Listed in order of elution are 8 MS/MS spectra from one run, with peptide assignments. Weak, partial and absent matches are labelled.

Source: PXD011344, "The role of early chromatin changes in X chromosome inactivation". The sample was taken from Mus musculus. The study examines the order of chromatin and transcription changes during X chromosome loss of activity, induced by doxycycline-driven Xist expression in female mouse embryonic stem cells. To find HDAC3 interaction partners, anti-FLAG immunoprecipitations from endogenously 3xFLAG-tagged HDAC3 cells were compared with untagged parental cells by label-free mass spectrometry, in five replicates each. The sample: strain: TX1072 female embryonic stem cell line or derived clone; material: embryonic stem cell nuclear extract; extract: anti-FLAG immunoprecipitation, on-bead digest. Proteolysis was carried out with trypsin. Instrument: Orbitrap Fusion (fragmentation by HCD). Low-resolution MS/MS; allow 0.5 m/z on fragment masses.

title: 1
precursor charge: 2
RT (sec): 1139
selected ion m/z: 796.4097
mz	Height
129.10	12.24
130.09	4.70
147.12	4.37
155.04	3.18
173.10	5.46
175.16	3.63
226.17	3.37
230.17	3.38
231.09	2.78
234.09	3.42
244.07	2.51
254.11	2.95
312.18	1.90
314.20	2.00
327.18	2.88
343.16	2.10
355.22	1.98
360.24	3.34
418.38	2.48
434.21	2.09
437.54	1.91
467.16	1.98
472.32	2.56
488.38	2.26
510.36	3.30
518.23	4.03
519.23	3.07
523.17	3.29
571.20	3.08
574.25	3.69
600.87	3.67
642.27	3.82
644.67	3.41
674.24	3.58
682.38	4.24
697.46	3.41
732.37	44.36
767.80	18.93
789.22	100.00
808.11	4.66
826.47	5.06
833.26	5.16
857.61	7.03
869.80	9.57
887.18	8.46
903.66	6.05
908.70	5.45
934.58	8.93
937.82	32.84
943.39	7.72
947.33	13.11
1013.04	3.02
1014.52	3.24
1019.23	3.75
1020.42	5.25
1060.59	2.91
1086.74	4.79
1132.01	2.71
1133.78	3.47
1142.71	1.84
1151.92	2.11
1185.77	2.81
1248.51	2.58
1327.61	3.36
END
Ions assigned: none
ID: unidentified
Neutral mass: 1590.805 Da

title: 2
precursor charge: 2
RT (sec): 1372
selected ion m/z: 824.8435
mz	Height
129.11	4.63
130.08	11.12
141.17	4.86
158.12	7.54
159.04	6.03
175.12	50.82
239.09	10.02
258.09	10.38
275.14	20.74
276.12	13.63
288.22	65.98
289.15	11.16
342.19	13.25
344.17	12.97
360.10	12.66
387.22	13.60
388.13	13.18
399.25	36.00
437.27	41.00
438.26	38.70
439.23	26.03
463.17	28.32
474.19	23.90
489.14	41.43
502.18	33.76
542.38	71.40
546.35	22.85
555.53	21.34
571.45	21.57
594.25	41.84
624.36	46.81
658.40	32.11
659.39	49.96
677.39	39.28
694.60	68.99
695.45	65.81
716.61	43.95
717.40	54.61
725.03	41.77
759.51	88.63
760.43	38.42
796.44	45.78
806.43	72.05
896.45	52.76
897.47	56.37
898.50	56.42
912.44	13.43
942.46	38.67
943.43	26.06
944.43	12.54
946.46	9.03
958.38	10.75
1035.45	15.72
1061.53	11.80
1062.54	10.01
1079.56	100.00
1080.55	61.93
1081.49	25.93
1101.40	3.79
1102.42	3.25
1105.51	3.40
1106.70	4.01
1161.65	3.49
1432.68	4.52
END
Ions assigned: none
ID: unknown
Neutral mass: 1647.672 Da

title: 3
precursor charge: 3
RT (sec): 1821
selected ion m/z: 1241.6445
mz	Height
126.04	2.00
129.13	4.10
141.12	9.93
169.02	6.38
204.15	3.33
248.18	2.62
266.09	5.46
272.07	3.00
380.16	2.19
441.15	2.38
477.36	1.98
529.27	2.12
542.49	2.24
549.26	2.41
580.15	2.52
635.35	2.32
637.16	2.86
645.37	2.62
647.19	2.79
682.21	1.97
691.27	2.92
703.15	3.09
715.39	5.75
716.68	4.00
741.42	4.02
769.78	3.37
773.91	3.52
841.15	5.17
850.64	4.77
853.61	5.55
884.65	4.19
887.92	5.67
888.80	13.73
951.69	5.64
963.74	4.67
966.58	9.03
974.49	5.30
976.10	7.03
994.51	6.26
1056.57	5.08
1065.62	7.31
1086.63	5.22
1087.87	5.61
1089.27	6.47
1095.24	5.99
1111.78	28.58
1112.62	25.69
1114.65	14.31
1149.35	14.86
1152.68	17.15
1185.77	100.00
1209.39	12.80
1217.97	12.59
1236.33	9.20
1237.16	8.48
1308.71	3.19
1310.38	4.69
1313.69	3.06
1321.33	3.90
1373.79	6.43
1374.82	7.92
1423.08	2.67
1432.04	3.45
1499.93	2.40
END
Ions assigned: none
ID: not identified
Neutral mass: 3721.912 Da

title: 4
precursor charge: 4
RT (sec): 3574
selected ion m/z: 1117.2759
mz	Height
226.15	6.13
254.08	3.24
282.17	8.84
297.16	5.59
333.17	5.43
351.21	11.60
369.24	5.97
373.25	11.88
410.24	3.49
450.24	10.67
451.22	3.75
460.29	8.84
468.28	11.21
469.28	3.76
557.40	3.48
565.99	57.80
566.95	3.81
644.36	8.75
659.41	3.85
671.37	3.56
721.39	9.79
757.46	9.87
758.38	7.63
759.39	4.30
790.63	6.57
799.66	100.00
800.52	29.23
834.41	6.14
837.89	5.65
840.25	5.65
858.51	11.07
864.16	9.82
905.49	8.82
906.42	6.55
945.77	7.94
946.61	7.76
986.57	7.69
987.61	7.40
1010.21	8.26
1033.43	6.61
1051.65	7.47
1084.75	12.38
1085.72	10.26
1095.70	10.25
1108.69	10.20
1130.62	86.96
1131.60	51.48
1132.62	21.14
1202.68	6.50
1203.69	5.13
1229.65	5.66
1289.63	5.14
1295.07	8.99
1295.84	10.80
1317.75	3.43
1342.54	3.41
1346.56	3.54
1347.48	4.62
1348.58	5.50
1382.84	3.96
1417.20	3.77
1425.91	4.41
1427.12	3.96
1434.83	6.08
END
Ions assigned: none
ID: unknown
Neutral mass: 4465.074 Da

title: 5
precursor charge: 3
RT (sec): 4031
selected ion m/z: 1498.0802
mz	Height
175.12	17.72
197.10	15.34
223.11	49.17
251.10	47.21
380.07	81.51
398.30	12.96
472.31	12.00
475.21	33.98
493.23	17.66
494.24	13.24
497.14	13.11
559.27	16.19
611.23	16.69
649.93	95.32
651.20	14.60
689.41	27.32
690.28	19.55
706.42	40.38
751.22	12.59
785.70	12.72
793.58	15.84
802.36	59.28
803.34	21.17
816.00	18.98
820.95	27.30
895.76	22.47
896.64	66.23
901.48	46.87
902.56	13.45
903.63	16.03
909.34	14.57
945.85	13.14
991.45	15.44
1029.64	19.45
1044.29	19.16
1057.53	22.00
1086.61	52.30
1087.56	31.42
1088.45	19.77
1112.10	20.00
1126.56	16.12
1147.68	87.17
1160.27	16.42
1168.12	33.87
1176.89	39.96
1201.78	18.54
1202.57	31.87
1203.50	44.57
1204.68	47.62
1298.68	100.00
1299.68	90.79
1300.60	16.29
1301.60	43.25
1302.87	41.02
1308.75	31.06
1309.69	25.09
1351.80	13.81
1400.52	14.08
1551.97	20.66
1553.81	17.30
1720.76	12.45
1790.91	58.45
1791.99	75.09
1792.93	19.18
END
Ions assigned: none
ID: unidentified
Neutral mass: 4491.219 Da

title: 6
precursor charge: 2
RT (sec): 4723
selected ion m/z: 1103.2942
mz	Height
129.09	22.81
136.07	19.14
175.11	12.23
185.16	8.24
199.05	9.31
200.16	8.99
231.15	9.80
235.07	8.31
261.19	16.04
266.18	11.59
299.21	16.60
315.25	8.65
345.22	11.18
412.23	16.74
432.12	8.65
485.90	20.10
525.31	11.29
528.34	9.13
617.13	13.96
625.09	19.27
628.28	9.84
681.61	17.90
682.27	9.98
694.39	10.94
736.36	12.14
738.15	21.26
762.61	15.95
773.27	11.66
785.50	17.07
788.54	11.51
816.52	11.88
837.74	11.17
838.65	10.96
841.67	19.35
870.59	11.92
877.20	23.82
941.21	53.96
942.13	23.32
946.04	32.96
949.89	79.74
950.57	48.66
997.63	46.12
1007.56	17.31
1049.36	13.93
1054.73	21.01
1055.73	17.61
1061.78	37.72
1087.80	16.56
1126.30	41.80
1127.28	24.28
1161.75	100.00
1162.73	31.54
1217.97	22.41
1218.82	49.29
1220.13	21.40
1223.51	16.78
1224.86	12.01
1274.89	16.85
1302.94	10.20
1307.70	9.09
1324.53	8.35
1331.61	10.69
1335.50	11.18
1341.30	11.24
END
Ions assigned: none
ID: no confident match
Neutral mass: 2204.574 Da

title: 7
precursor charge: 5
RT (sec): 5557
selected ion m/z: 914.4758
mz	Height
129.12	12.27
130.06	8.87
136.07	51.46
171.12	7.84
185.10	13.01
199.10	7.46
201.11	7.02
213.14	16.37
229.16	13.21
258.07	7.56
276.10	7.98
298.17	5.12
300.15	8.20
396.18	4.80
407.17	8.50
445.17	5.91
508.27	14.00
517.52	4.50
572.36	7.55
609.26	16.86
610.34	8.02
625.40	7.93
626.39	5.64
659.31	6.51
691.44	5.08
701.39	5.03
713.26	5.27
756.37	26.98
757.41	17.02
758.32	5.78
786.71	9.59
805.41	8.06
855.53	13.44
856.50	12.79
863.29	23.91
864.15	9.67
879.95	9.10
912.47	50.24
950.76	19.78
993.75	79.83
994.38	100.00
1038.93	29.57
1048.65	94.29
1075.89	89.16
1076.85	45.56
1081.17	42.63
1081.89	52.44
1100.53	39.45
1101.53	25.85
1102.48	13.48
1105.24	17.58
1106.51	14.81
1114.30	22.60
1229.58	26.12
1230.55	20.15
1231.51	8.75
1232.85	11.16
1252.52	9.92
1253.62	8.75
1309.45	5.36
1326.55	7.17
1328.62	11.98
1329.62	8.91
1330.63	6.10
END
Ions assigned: none
ID: unidentified
Neutral mass: 4567.343 Da

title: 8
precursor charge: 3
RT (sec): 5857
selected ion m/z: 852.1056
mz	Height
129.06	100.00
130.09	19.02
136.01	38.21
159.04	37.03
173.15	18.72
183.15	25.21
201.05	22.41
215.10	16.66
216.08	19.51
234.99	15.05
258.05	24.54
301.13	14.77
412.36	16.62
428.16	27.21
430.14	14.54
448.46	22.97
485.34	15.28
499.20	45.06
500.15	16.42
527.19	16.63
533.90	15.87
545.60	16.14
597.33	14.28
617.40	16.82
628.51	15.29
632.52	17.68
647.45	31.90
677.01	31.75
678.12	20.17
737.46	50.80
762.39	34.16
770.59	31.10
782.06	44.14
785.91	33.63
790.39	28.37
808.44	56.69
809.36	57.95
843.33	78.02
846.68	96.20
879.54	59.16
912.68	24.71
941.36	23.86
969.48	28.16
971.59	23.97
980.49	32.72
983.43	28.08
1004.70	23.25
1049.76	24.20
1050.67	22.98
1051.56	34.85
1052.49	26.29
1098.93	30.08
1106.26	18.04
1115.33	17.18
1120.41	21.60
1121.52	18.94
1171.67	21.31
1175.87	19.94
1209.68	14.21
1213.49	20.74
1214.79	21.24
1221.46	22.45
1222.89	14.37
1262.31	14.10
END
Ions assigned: none
ID: no reliable match
Neutral mass: 2553.295 Da